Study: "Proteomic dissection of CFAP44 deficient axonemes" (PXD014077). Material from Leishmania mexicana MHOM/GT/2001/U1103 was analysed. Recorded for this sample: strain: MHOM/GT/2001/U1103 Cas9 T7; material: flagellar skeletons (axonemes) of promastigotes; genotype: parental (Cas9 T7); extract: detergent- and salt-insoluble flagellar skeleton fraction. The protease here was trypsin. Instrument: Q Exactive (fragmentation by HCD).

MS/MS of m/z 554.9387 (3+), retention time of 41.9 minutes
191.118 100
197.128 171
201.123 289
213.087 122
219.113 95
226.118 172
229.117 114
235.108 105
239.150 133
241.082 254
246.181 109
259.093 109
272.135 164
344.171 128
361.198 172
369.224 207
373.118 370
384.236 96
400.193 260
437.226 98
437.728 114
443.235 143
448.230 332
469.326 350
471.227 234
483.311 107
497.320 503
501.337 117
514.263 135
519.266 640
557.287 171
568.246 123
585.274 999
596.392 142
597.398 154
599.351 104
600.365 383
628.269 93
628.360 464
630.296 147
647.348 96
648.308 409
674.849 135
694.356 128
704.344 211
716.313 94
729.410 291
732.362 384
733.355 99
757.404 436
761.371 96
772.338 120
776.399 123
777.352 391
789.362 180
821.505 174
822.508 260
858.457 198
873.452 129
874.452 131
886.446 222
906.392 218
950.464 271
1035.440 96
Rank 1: VRAGLMEEEEASWR - good
Formula: C70H111N21O24S
Calculated mass: 1661.7832 Da
Mass error: +6.7 ppm
Explained intensity: 41%
Bonds covered: 9 of 13
Source protein: Uncharacterized protein (LMXM_31_1910, E9B2W9)
Taxon: Leishmania mexicana
Precursor neutral mass: 1661.794 Da
Order not fixed by the main ion series: V1-G4, W13-R14
Assigned peaks:
  239.150 b2-NH3
  344.171 y2-NH3
  361.198 y2
  384.236 b4
  448.230 y3
  469.326 a5
  497.320 b5
  519.266 y4
  600.365 a6
  628.360 b6
  630.296 y5-H2O
  648.308 y5
  729.410 a7
  757.404 b7
  777.352 y6
  858.457 a8
  886.446 b8
  906.392 y7
  1035.440 y8